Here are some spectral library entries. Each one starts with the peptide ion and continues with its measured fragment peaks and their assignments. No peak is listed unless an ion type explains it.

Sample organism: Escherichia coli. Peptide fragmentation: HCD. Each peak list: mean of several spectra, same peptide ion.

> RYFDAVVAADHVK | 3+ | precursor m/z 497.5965
110.072 = 545 <Imm-H>
112.087 = 124 <Imm-R-NH3>
120.081 = 284 <Imm-F>
129.103 = 999 <y1-H2O>
130.087 = 445 <y1-NH3>
136.076 = 978 <Imm-Y>
147.113 = 676 <y1>
228.171 = 128 <y2-H2O>
246.182 = 736 <y2>
395.168 = 120 <int AADH>
569.305 = 150 <y5>
582.268 = 513 <b4>
640.343 = 299 <y6>
653.307 = 601 <b5>
724.380 = 220 <a6>
739.410 = 184 <y7>
752.374 = 391 <b6>
ID confidence: 99%

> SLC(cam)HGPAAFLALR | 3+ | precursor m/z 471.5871
110.072 = 152 <Imm-H>
120.081 = 999 <Imm-F>
133.043 = 25 <Imm-C(cam)>
155.081 = 55 <int GP>
158.092 = 61 <y1-NH3>
169.098 = 40 <int PA>
173.128 = 396 <a2>
175.119 = 457 <y1>
201.123 = 110 <b2>
271.175 = 34 <y2-NH3>
288.202 = 107 <y2>
298.097 = 159 <int C(cam)H>
353.159 = 30 <b7-H2O^2>
359.240 = 586 <y3>
526.805 = 26 <y10^2>
555.235 = 97 <b5>
606.818 = 25 <y11^2>
619.392 = 314 <y5>
690.427 = 125 <y6>
723.320 = 113 <b7>
761.465 = 48 <y7>
794.359 = 273 <b8>
858.521 = 38 <y8>
915.537 = 95 <y9>
941.424 = 103 <b9>
ID confidence: 99%

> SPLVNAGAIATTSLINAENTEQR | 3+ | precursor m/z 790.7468
157.097 = 95 <a2>
158.093 = 76 <y1-NH3>
175.119 = 281 <y1>
185.092 = 135 <b2>
186.087 = 72 <int NA>
201.124 = 99 <int SL>
211.144 = 57 <int PL>
228.134 = 90 <int IN>
298.176 = 211 <b3>
299.175 = 92 <int INA>
303.178 = 237 <y2>
397.245 = 110 <b4>
432.221 = 76 <y3>
533.267 = 109 <y4>
565.302 = 116 <b6-NH3>
582.323 = 88 <b6>
630.289 = 81 <y5-NH3>
647.312 = 294 <y5>
693.360 = 175 <b8-NH3>
710.383 = 195 <b8>
776.354 = 373 <y6>
806.443 = 69 <b9-NH3>
823.468 = 279 <b9>
847.392 = 406 <y7>
877.479 = 70 <b10-NH3>
894.504 = 212 <b10>
943.421 = 61 <y8-H2O>
944.408 = 224 <y8-NH3>
961.434 = 999 <y8>
978.522 = 70 <b11-NH3>
1057.491 = 103 <y9-NH3>
1074.518 = 499 <y9>
1165.617 = 74 <b13-H2O>
1187.598 = 96 <y10>
1274.634 = 100 <y11>
ID confidence: 99%

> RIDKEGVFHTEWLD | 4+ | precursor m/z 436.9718
134.046 = 757 <y1>
159.092 = 999 <Imm-W>
312.678 = 87 <b5-H2O^2>
321.684 = 96 <b5^2>
385.220 = 254 <b3>
395.215 = 69 <b10^3>
500.257 = 114 <b12^3>
513.317 = 102 <b4>
541.794 = 306 <b9^2>
583.312 = 155 <b10-H2O^2>
592.320 = 132 <b10^2>
647.833 = 220 <b11-H2O^2>
656.839 = 356 <b11^2>
749.880 = 75 <b12^2>
945.520 = 64 <b8>
ID confidence: 99%